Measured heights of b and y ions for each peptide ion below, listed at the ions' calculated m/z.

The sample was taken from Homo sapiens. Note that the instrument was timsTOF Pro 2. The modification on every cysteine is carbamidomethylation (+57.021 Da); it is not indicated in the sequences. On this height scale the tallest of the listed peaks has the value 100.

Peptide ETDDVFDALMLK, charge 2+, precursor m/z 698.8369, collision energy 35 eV
504.321	60	y4
575.359	63	y5
690.385	47	y6
707.288	46	b6
837.454	49	y7
893.352	100	b8
936.522	48	y8
1006.436	60	b9
1051.549	72	y9
1166.576	49	y10

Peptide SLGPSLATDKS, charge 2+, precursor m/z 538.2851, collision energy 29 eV
258.145	19	b3
355.198	10	b4
442.230	17	b5
450.219	18	y4
521.257	30	y5
555.314	9	b6
634.341	17	y6
721.373	24	y7
727.398	15	b8
818.425	27	y8
842.425	8	b9
875.447	100	y9
988.531	19	y10

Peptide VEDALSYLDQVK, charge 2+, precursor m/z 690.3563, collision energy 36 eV
344.145	35	b3
374.240	21	y3
415.182	21	b4
489.267	39	y4
528.266	30	b5
602.351	33	y5
765.414	36	y6
778.362	33	b7
852.446	100	y7
965.530	44	y8
1006.473	33	b9
1036.567	33	y9
1151.594	22	y10
1280.637	29	y11